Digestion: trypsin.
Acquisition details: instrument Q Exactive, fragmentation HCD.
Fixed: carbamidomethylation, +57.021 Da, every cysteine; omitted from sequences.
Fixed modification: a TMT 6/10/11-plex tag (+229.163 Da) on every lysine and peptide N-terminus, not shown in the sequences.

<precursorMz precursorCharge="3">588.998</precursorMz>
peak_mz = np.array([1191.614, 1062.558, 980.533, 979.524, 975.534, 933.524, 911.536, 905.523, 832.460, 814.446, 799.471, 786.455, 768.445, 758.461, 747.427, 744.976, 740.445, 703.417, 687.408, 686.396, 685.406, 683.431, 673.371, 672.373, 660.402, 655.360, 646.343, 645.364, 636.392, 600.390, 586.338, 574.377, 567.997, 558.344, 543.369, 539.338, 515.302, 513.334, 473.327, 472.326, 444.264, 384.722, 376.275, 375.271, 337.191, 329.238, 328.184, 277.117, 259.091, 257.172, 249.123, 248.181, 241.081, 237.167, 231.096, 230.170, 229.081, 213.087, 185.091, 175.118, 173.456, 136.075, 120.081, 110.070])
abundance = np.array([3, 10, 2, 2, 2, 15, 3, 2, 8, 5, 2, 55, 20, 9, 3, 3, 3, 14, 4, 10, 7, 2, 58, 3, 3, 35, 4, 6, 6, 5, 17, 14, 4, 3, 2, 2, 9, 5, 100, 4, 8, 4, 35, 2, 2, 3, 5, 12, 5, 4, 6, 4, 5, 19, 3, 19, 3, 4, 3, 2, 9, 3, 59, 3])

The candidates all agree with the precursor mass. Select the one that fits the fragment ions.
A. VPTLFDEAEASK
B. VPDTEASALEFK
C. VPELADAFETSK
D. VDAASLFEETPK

(D)

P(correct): 99%
Peak labels:
mz,ion
120.081,F immonium
213.087,internal-ET-H2O
230.170,whole tag
231.096,internal-ET
237.167,y(2)(2+)
241.081,internal-EE-H2O
249.123,internal-FE-CO
259.091,internal-EE
277.117,internal-FE
329.238,b(1)
376.275,y(1)
444.264,b(2)
473.327,y(2)
515.302,b(3)
558.344,a(4)
574.377,y(3)
586.338,b(4)
655.360,b(5)-H2O
673.371,b(5)
685.406,y(4)-H2O
686.396,y(4)-NH3
703.417,y(4)
758.461,a(6)
768.445,b(6)-H2O
786.455,b(6)
814.446,y(5)-H2O
832.460,y(5)
905.523,a(7)
933.524,b(7)
979.524,y(6)
980.533,y(6) 13C
1062.558,b(8)
1191.614,b(9)